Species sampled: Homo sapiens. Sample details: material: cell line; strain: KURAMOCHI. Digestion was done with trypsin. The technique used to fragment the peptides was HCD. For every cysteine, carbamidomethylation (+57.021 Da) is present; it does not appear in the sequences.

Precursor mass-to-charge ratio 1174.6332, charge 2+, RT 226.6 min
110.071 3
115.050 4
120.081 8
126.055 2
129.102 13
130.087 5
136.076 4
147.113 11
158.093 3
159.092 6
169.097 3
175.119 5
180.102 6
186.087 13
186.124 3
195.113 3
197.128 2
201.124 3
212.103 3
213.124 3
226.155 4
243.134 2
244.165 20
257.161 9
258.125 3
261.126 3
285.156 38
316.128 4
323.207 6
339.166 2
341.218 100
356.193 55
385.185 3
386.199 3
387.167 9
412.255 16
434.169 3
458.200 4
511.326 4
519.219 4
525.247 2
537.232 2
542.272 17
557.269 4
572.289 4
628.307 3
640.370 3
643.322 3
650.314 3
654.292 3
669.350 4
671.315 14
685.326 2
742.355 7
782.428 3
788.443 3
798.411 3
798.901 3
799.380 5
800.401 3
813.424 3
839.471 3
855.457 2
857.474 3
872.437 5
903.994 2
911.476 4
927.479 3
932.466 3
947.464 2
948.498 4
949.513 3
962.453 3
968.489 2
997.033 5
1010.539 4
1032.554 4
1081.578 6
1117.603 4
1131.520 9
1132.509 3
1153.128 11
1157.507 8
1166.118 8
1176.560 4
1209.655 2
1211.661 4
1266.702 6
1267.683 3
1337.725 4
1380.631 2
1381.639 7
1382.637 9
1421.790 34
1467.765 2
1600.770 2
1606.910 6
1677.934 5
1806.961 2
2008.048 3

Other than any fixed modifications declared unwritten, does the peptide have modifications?
Yes, as follows: carbamylation on the N-terminus.

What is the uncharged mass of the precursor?
The neutral mass is 2347.252 Da, from (m/z − 1.00728) × 2.

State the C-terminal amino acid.
K, that is, lysine.

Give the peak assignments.
147.113 y1 | 244.165 y2 | 341.218 y3 | 412.255 y4 | 511.326 y5 | 640.370 y6 | 1211.661 y11 | 1421.790 y13 | 1606.910 y15 | 1677.934 y16 | 839.471 y16++ | 1806.961 y17 | 903.994 y17++ | 997.033 y18++ | 1032.554 y19++ | 1117.603 y21++ | 115.050 b1 | 186.087 b2 | 285.156 b3 | 356.193 b4 | 542.272 b5 | 671.315 b6 | 742.355 b7 | 799.380 b8 | 927.479 b9 | 1337.725 b13 | 798.411 b15++ | 2008.048 b19 | 129.102 y1-H2O | 130.087 y1-NH3 | 226.155 y2-H2O | 323.207 y3-H2O | 158.093 a2 | 257.161 a3 | 643.322 a6 | 1166.118 precursor-NH3++ | 169.097 internal-AP | 186.124 internal-GK | 195.113 internal-PP | 201.124 internal-LS | 243.134 internal-IE | 258.125 internal-AW | 316.128 internal-WE | 387.167 internal-AWE | 458.200 internal-AWEA | 669.350 internal-PLSIEE | 159.092 Imm-W

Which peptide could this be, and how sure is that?
[+43.0058]-AAVAWEAGKPLSIEEIEVAPPK - very high

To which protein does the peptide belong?
Alcohol dehydrogenase class-3 (ADH5, P11766), residues 10 to 31.

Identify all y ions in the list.
y1, y2, y3, y4, y5, y6, y11, y13, y15, y16, y17, y18, y19 and y21.